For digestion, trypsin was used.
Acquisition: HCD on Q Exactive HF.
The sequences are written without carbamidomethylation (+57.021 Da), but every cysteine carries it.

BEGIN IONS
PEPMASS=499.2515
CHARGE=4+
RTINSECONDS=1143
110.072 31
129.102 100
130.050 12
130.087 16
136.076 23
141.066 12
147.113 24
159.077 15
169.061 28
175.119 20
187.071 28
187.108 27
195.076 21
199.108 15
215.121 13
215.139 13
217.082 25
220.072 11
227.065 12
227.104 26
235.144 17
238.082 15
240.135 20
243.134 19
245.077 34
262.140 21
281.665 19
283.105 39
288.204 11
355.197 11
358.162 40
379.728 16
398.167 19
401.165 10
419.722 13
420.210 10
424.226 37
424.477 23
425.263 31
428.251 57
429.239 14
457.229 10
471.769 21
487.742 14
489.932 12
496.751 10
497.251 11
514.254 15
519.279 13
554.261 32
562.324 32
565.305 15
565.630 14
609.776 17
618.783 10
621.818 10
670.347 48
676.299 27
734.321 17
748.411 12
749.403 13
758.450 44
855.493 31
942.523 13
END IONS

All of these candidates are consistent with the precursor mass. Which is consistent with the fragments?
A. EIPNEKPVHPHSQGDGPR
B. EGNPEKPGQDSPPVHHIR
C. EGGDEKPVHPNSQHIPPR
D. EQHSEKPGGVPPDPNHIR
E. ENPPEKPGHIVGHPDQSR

The answer is B.

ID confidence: 0.99
Assigned peaks: 110.07 immonium H, 159.08 a2, 169.06 b2-18, 175.12 y1, 187.07 b2, 199.11 int PE-28, 227.10 int PE, 281.67 y4(2+), 283.11 b3-18, 288.20 y2, 355.20 int PEK, 379.73 y6(2+), 398.17 b4, 424.23 y15(4+), 424.48 y15(4+) M+1, 425.26 y3, 428.25 y7(2+), 471.77 y8(2+), 489.93 y13(3+), 562.32 y4, 565.31 y15(3+), 609.78 b12-18(2+), 618.78 b12(2+), 621.82 y11(2+), 670.35 y12(2+), 758.45 y6, 855.49 y7, 942.52 y8
Probably co-isolated: IEDVGEDEDEDTKKEDK, 4+, precursor 499.22. Ions: 147.11 y1, 243.13 b2, 262.14 y2, 358.16 b3, 457.23 b4, 514.25 b5, 519.28 y4